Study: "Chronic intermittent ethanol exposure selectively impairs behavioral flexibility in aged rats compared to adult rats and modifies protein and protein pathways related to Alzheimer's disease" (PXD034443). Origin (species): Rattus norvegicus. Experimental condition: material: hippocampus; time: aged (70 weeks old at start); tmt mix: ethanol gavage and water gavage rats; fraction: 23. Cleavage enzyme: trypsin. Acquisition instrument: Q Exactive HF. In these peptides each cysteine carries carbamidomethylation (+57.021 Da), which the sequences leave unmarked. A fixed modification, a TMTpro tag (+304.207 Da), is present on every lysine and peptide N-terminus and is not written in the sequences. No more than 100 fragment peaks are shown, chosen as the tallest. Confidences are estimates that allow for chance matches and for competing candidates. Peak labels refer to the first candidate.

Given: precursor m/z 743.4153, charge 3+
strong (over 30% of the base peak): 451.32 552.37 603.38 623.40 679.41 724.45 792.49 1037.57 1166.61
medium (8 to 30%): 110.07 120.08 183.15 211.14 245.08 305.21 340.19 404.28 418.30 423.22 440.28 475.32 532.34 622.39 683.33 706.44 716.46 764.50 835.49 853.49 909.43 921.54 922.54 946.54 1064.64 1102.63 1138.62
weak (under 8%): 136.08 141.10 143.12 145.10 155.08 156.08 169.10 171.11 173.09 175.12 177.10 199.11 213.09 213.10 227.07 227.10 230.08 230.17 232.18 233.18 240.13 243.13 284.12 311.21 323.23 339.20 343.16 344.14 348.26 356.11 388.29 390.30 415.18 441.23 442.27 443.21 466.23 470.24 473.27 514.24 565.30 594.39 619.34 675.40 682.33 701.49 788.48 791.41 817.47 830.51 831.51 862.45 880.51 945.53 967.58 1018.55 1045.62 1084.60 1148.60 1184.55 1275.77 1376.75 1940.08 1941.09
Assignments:
120.08 F immonium
305.21 intact tag
340.19 internal EPL
390.30 a1
415.18 internal GLED
418.30 b1
441.23 internal PLET
451.32 y1
475.32 b2
552.37 y2
594.39 a3
622.39 b3
623.40 y3
679.41 b4
706.44 y4-H2O
724.45 y4
764.50 a5
792.49 b5
835.49 y5-H2O
853.49 y5
921.54 b6
1018.55 b7-H2O
1045.62 y7-H2O
Call: LGFGLEDEPLETATK - 99%
Modified residues: only the fixed ones
Chemical formula: C88[13C]14H164N18[15N]4O32
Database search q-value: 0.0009